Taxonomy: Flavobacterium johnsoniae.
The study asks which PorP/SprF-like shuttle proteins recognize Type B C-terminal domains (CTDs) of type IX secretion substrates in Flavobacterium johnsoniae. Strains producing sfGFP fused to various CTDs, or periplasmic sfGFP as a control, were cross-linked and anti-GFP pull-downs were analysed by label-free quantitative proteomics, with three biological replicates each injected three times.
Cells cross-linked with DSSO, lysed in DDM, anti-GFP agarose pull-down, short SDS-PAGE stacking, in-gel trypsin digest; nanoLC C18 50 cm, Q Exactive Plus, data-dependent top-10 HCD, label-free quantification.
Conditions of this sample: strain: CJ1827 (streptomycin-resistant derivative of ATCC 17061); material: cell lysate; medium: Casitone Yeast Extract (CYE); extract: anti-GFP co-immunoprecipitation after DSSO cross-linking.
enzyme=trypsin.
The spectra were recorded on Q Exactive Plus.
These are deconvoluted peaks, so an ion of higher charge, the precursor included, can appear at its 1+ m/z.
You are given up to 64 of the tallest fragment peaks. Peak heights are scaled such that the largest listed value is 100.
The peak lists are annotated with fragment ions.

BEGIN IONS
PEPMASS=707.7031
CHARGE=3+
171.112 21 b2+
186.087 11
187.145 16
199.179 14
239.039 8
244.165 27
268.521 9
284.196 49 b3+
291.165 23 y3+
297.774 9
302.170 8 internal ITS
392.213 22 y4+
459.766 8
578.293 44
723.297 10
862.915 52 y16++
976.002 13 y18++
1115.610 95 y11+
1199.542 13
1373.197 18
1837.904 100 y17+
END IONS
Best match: GIILDNENHPVSNVNITSGK [strong, 90%]
PTMs: none; Chemical formula: C90H149N27O32; Share of listed intensity explained: 67%; Source protein: TonB-dependent receptor (BKM63_01960, A0A1J7CWM2); Measured neutral mass: 2120.087 Da; Residues the ladder does not order: G1-I2, D5-H9, P10-I16, S18-K20